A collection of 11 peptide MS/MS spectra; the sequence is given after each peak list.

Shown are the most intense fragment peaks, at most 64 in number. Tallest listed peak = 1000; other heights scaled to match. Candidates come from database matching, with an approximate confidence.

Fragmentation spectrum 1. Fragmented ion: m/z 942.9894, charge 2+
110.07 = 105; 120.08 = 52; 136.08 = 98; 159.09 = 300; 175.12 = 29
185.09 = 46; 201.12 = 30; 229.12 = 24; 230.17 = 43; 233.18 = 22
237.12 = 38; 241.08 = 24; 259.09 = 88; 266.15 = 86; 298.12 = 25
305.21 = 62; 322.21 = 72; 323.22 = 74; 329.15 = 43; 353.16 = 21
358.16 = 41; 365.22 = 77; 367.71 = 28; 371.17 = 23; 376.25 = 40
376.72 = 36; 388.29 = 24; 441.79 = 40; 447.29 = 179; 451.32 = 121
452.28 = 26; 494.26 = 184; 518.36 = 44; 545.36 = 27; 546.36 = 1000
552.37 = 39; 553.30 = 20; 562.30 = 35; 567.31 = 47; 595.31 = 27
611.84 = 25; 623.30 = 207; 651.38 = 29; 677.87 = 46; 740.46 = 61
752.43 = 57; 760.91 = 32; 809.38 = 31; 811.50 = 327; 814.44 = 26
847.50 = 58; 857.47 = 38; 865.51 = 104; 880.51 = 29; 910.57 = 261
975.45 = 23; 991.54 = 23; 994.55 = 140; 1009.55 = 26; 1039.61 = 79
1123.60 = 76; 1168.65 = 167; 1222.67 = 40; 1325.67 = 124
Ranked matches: {"[+304.2071]-AAVPPAVEEWTTYF": "firm"}
Elemental formula: C84[13C]7H130N16[15N]2O25
Backbone bonds with an ion: 9 of 13
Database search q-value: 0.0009
Protein's organism: Python bivittatus
Fragment ions: 329.15: y2, 376.25: b1, 447.29: b2, 546.36: b3, 740.46: b5, 811.50: b6, 910.57: b7, 1039.61: b8, 1168.65: b9, 518.36: a3, 201.12: int. VE-CO, 229.12: int. VE, 241.08: int. EE-H2O, 259.09: int. EE, 266.15: int. PPA, 358.16: int. VEE, 365.22: int. AVPP, 494.26: int. PPAVE, 623.30: int. PPAVEE, 120.08: immonium F, 136.08: immonium Y, 159.09: immonium W, 305.21: whole tag

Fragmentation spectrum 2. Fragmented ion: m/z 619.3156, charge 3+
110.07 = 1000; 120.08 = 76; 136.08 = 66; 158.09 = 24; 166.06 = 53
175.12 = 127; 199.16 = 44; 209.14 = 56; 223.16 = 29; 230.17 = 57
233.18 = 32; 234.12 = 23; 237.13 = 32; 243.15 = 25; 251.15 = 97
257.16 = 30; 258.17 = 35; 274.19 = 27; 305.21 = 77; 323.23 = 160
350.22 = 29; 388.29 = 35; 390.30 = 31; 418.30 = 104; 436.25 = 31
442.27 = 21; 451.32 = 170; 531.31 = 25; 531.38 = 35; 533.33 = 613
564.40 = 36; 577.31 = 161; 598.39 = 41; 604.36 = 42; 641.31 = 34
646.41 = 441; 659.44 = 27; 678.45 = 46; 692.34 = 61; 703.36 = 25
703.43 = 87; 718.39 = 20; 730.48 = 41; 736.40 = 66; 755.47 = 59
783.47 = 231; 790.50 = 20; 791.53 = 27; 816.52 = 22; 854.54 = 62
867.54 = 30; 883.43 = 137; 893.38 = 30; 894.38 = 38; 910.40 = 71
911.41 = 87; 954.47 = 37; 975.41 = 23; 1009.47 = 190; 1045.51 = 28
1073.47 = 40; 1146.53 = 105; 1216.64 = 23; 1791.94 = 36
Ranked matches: {"[+304.2071]-LDIHVW[+31.9898]DGM[+15.9949]YVR": "good"}
Elemental formula: C77[13C]7H127N19[15N]2O24S
Backbone bonds with an ion: 7 of 11
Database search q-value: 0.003
Protein's organism: Python bivittatus
Fragment ions: 175.12: y1, 274.19: y2, 641.31: y5, 1073.47: y8, 418.30: b1, 533.33: b2, 646.41: b3, 783.47: b4, 158.09: y1-NH3, 257.16: y2-NH3, 577.31: y5-CH4SO, 692.34: y6-CH4SO, 910.40: y7-CH4SO, 1009.47: y8-CH4SO, 1146.53: y9-CH4SO, 390.30: a1, 755.47: a4, 209.14: int. HV-CO, 223.16: int. IH-CO, 237.13: int. HV, 251.15: int. IH, 350.22: int. IHV, 110.07: immonium H, 136.08: immonium Y, 305.21: whole tag

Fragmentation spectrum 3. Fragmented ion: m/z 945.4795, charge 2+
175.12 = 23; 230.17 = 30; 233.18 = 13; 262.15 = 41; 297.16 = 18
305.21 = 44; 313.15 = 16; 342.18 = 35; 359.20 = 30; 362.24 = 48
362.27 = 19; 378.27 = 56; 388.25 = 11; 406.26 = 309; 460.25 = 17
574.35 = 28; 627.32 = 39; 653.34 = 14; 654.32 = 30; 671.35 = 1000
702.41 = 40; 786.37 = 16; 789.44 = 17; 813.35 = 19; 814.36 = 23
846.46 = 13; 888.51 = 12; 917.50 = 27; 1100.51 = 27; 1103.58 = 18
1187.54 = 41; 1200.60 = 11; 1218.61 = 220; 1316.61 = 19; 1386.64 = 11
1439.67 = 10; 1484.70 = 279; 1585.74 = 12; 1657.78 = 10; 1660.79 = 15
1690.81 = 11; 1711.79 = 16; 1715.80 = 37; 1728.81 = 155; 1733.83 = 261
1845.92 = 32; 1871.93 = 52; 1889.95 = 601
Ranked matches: {"[+304.2071]-TPAQSGAWDPNTPSR at M+1": "firm"}
Elemental formula: C75[13C]7H126N22[15N]2O27
Backbone bonds with an ion: 13 of 14
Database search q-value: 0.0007
Protein's organism: Python bivittatus
Fragment ions: 175.12: y1, 262.15: y2, 359.20: y3, 460.25: y4, 671.35: y6, 786.37: y7, 1100.51: y10, 1187.54: y11, 1386.64: y13, 406.26: b1, 574.35: b3, 702.41: b4, 789.44: b5, 846.46: b6, 917.50: b7, 1103.58: b8, 1218.61: b9, 342.18: y3-NH3, 653.34: y6-H2O, 654.32: y6-NH3, 1200.60: b9-H2O, 378.27: a1, 297.16: int. PAQ, 313.15: int. PNT, 305.21: whole tag

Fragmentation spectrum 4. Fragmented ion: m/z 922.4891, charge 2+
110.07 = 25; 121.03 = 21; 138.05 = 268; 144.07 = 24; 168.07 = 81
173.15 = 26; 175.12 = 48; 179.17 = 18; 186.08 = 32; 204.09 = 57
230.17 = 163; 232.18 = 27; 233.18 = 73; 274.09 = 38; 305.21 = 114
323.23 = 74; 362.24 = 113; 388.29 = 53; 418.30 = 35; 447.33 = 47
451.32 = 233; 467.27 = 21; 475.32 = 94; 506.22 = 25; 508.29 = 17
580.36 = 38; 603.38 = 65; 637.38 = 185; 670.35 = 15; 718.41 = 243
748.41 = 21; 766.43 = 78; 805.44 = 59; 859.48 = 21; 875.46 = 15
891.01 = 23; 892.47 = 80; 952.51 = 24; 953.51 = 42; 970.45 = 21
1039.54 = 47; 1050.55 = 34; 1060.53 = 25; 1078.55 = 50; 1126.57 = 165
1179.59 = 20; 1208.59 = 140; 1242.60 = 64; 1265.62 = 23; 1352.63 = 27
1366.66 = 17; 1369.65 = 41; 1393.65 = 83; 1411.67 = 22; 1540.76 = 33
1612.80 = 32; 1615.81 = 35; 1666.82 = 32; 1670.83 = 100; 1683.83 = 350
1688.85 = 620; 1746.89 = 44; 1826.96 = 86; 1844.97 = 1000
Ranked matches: {"[+304.2071]-GIQN[+0.9840]SSWEGEK[+304.2071]": "firm"}
Elemental formula: C68[13C]14H128N16[15N]4O27
Backbone bonds with an ion: 10 of 10
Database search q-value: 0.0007
Protein's organism: Python bivittatus
Fragment ions: 451.32: y1, 580.36: y2, 637.38: y3, 766.43: y4, 952.51: y5, 1039.54: y6, 1126.57: y7, 1369.65: y9, 362.24: b1, 475.32: b2, 603.38: b3, 718.41: b4, 805.44: b5, 892.47: b6, 1078.55: b7, 1393.65: b10, 748.41: y4-H2O, 1352.63: y9-NH3, 1060.53: b7-H2O, 447.33: a2, 1050.55: a7, 305.21: whole tag

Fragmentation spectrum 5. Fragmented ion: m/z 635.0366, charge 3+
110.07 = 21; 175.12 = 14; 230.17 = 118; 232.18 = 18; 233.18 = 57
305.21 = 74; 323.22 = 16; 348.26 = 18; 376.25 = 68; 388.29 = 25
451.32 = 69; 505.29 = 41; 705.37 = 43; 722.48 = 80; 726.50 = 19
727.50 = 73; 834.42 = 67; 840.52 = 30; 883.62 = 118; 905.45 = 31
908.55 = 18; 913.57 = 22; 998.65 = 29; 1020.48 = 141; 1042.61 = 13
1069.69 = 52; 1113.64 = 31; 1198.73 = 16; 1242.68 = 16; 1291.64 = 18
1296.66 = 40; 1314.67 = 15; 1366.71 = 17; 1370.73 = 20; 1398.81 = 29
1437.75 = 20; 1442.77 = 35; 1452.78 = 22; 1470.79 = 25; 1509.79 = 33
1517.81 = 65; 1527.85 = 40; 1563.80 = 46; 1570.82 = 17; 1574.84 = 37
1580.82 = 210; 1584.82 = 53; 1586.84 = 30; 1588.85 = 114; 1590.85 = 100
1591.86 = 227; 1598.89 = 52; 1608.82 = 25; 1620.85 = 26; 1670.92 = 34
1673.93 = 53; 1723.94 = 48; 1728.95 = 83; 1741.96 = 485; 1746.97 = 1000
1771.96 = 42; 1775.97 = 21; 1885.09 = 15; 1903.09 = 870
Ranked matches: {"[+304.2071]-AEQ[+0.9840]AEADK[+304.2071]K[+304.2071]": "good"}
Elemental formula: C64[13C]21H142N14[15N]6O27
Backbone bonds with an ion: 7 of 8
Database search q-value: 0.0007
Protein's organism: Python bivittatus
Fragment ions: 451.32: y1, 883.62: y2, 998.65: y3, 1069.69: y4, 1198.73: y5, 1398.81: y7, 1527.85: y8, 376.25: b1, 505.29: b2, 705.37: b4, 834.42: b5, 905.45: b6, 1020.48: b7, 1452.78: b8, 348.26: a1, 1903.09: p, 305.21: whole tag

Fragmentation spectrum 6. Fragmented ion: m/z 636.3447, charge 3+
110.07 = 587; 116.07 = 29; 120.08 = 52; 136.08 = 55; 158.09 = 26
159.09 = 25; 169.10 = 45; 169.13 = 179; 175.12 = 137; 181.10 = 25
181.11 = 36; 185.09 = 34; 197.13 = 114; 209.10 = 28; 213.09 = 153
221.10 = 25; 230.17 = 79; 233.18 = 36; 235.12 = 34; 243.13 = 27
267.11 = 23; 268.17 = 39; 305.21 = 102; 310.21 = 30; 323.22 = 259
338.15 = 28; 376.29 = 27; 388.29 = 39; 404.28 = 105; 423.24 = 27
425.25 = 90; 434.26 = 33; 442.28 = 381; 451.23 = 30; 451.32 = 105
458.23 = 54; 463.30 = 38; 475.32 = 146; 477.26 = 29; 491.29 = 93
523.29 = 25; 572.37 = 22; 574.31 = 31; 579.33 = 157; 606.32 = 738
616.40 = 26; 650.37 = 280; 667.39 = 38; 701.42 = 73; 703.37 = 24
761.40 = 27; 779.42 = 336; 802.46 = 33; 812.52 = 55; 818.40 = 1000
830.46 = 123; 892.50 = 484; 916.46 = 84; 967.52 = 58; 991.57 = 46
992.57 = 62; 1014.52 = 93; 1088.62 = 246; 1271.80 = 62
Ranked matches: {"[+304.2071]-WDPDPVLEAHPAVR at M+1": "firm"}
Elemental formula: C81[13C]7H133N21[15N]2O24
Backbone bonds with an ion: 11 of 13
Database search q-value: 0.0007
Protein's organism: Python bivittatus
Fragment ions: 175.12: y1, 442.28: y4, 579.33: y5, 650.37: y6, 779.42: y7, 892.50: y8, 991.57: y9, 1088.62: y10, 491.29: b1, 606.32: b2, 703.37: b3, 818.40: b4, 1014.52: b6, 158.09: y1-NH3, 425.25: y4-NH3, 761.40: y7-H2O, 463.30: a1, 169.10: int. PA, 169.13: int. PV-CO, 181.11: int. AH-CO, 185.09: int. DP-CO, 197.13: int. PV, 209.10: int. AH, 213.09: int. DP, 235.12: int. HP, 243.13: int. LE, 268.17: int. PAV, 310.21: int. PVL, 338.15: int. EAH, 451.23: int. LEAH, 110.07: immonium H, 159.09: immonium W, 305.21: whole tag, 992.57: y9 isotope

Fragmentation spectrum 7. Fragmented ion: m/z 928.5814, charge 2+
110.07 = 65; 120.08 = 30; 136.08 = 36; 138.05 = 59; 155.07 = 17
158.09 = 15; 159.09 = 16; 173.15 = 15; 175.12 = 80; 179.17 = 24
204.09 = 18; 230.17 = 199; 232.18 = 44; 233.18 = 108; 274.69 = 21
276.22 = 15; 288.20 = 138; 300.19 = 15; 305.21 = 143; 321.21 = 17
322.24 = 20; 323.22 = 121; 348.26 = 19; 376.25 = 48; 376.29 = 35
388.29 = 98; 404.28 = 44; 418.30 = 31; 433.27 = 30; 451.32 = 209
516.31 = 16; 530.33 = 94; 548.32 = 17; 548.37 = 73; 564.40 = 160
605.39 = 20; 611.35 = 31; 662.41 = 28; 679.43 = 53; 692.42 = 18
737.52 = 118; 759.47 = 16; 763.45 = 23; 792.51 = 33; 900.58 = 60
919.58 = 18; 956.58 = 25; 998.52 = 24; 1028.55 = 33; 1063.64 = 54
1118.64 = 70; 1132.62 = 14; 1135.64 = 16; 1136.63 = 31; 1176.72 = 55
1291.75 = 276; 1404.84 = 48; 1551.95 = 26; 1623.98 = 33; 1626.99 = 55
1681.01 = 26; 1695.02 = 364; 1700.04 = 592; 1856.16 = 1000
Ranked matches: {"[+304.2071]-K[+304.2071]YYLDLK[+304.2071] at M+1": "firm"}
Elemental formula: C70[13C]21H146N12[15N]6O21
Backbone bonds with an ion: 6 of 6
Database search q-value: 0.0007
Protein's organism: Python bivittatus
Fragment ions: 451.32: y1, 564.40: y2, 679.43: y3, 792.51: y4, 1118.64: y6, 737.52: b1, 900.58: b2, 1063.64: b3, 1176.72: b4, 1291.75: b5, 1404.84: b6, 662.41: y3-NH3, 136.08: immonium Y, 305.21: whole tag

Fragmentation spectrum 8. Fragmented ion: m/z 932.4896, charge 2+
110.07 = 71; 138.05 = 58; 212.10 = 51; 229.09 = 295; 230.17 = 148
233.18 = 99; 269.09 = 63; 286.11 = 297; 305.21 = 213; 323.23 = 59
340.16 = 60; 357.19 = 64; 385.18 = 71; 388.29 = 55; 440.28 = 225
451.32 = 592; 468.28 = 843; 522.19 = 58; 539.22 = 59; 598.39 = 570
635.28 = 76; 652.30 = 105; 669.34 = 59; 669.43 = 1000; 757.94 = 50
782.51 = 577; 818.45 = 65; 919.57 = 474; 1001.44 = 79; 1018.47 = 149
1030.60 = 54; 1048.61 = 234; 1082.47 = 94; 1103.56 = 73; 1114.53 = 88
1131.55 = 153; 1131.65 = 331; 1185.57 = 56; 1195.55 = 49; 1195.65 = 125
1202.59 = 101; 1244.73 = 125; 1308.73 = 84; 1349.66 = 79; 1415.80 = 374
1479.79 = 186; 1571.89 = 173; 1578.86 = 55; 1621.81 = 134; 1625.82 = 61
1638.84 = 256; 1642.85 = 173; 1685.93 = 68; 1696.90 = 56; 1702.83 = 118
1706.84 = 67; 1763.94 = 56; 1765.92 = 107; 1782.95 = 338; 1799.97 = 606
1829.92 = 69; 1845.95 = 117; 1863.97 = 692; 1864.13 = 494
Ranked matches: {"NNGVGNLM[+15.9949]EHLAFK[+304.2071]": "firm"}
Elemental formula: C75[13C]7H131N21[15N]2O24S
Backbone bonds with an ion: 11 of 13
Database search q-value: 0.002
Protein's organism: Python bivittatus
Fragment ions: 451.32: y1, 598.39: y2, 669.43: y3, 782.51: y4, 919.57: y5, 1048.61: y6, 1195.65: y7, 1308.73: y8, 1479.79: y10, 1578.86: y11, 818.45: y12++, 229.09: b2, 286.11: b3, 385.18: b4, 669.34: b7, 1082.47: b10, 1195.55: b11, 1030.60: y6-H2O, 1131.65: y7-CH4SO, 1244.73: y8-CH4SO, 1415.80: y10-CH4SO, 1571.89: y12-CH4SO, 1685.93: y13-CH4SO, 269.09: b3-NH3, 539.22: b6-NH3, 652.30: b7-NH3, 1018.47: b10-CH4SO, 1131.55: b11-CH4SO, 1202.59: b12-CH4SO, 1349.66: b13-CH4SO, 357.19: a4, 1863.97: p, 110.07: immonium H, 305.21: whole tag

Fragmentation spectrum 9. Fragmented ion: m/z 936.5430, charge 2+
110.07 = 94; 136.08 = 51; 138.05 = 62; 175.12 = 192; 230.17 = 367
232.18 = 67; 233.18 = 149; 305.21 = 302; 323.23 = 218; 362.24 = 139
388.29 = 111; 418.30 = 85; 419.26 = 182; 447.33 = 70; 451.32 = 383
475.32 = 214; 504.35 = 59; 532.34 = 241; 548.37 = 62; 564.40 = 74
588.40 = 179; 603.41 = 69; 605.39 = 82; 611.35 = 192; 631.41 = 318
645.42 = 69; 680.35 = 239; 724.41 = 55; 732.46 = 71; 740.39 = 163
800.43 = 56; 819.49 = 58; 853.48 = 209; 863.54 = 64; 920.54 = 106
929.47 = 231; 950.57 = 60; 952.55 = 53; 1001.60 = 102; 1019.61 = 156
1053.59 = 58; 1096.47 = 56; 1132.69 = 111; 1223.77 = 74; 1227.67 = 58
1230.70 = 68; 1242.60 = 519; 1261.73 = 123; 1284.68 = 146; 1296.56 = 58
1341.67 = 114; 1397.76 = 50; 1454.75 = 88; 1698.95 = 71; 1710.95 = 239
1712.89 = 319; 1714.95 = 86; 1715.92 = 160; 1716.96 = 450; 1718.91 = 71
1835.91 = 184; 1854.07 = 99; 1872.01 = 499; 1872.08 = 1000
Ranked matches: {"[+304.2071]-GLLGSSTVLEC[+57.0215]K[+304.2071]": "firm"}
Elemental formula: C69[13C]14H144N16[15N]4O25S
Backbone bonds with an ion: 11 of 11
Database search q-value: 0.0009
Protein's organism: Python bivittatus
Fragment ions: 451.32: y1, 611.35: y2, 740.39: y3, 853.48: y4, 952.55: y5, 1053.59: y6, 1227.67: y8, 1284.68: y9, 1397.76: y10, 362.24: b1, 475.32: b2, 588.40: b3, 645.42: b4, 732.46: b5, 819.49: b6, 920.54: b7, 1019.61: b8, 1132.69: b9, 1261.73: b10, 1001.60: b8-H2O, 447.33: a2, 1872.08: p, 305.21: whole tag

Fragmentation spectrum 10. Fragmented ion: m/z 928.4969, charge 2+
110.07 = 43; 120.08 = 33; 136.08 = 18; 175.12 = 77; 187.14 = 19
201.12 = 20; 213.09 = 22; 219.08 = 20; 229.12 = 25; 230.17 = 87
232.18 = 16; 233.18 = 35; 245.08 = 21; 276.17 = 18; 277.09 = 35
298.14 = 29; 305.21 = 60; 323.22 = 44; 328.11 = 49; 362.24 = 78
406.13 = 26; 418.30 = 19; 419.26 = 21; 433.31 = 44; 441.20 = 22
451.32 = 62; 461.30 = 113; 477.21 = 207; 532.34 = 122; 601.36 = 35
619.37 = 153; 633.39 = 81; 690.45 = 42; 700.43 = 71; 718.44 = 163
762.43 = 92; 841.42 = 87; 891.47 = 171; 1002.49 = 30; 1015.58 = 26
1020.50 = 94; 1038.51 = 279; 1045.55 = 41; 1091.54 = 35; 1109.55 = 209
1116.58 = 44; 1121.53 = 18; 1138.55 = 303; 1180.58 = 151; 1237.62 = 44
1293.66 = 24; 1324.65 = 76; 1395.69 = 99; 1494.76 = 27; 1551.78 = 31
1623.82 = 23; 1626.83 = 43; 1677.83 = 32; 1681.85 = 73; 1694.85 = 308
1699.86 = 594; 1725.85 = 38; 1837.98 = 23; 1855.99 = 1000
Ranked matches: {"[+304.2071]-GVASVPAEFSIW[+31.9898]TR": "good"}
Elemental formula: C78[13C]7H131N19[15N]2O25
Backbone bonds with an ion: 8 of 13
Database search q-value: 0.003
Protein's organism: Python bivittatus
Fragment ions: 175.12: y1, 276.17: y2, 841.42: y6, 1138.55: y9, 1237.62: y10, 1324.65: y11, 1395.69: y12, 1494.76: y13, 362.24: b1, 461.30: b2, 532.34: b3, 619.37: b4, 718.44: b5, 1015.58: b8, 477.21: y3-NH3, 1121.53: y9-NH3, 601.36: b4-H2O, 700.43: b5-H2O, 433.31: a2, 690.45: a5, 1855.99: p, 298.14: int. PAE, 120.08: immonium F, 305.21: whole tag

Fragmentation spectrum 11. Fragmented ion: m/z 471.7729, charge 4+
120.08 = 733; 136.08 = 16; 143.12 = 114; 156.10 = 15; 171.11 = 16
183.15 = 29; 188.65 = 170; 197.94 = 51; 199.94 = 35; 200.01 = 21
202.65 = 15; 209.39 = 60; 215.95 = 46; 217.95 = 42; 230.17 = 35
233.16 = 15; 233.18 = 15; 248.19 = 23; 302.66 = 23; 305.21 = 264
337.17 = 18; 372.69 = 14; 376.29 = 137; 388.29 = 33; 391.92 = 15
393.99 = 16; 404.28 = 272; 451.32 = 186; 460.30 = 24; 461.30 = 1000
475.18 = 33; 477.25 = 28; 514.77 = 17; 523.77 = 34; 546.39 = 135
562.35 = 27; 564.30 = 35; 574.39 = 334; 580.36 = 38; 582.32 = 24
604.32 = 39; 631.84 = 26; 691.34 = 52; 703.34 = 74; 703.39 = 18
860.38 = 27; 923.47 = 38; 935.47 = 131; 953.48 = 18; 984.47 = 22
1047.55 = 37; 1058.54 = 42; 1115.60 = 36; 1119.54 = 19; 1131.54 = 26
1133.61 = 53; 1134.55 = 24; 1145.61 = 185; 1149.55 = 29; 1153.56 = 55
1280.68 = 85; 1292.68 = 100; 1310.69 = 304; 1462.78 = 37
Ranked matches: {"[+304.2071]-VGIFPISYVEK[+304.2071] and an aluminium ion in place of three protons (+23.958 Da), position not fixed by the fragments": "good"}
Protein's organism: Python bivittatus
Fragment ions: 451.32: y1, 604.32: y2, 302.66: y2++, 703.39: y3, 953.48: y5, 477.25: y5++, 582.32: y7++, 1310.69: y8, 404.28: b1, 461.30: b2, 574.39: b3, 935.47: y5-H2O, 1145.61: y7-H2O, 1292.68: y8-H2O, 1462.78: y10-H2O, 376.29: a1, 546.39: a3, 143.12: int. GI-CO, 171.11: int. GI, 120.08: immonium F, 136.08: immonium Y, 305.21: whole tag

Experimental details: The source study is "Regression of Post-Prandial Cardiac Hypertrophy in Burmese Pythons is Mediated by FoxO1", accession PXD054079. Sample origin: Python bivittatus. The protease here was trypsin. Which instrument? Q Exactive HF-X. Where isotope peaks gave a fragment's charge, it was converted to its singly charged m/z.